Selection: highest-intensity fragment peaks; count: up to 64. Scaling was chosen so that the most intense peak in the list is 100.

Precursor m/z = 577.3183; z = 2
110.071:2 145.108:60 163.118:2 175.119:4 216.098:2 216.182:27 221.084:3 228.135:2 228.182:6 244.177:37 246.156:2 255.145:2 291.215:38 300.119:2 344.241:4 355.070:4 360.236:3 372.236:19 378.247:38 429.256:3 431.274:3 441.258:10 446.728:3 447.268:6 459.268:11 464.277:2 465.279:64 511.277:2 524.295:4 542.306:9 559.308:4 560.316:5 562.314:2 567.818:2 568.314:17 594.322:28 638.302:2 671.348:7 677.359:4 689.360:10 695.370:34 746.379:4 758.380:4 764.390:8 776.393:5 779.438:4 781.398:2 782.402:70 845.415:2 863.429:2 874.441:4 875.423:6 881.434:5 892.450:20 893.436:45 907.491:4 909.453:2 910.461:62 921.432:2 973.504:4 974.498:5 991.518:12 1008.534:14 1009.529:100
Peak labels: tag ion (145.108), internal-QS (216.098), a1 (216.182), b1 (244.177), y1 (291.215), a2 (344.241), y2-H2O (360.236), b2 (372.236), y2 (378.247), a3 (431.274), b3-H2O (441.258), y7-H2O²⁺ (446.728), y3-H2O (447.268), b3 (459.268), y3 (465.279), b4-H2O (542.306), b4 (560.316), p-H2O²⁺ (568.314), y4 (594.322), b5-H2O (671.348), y5-H2O (677.359), b5 (689.360), y5 (695.370), b6-H2O (758.380), y6-H2O (764.390), b6 (776.393), y6 (782.402), b7-H2O (845.415), b7 (863.429), y7-H2O (892.450), y7-NH3 (893.436), y7 (910.461)
Suggested sequence: [iTRAQ4plex]-VQSTESSK[iTRAQ4plex]
P(correct): 99%
Modifications: an iTRAQ 4-plex tag on the N-terminus and an iTRAQ 4-plex tag on K8
Elemental formula: C42[13C]6H84N12[15N]2O18
Calculated monoisotopic mass: 1152.6230 Da
Share of listed intensity explained: 75%
Bond coverage: 7 of 7
Protein: Leucine rich repeat containing 37A (Lrrc37a, B1AWG4)
Neutral mass: 1152.622 Da
Stretches of unproven order: none

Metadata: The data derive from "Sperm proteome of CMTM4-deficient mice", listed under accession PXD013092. Sample source (organism): Mus musculus. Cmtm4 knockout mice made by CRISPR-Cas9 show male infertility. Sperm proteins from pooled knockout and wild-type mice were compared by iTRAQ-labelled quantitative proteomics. Recorded for this sample: material: sperm; itraq mix: Cmtm4 knockout and wild type. The protein sample was treated with trypsin for digestion. The measurements were made on Q Exactive.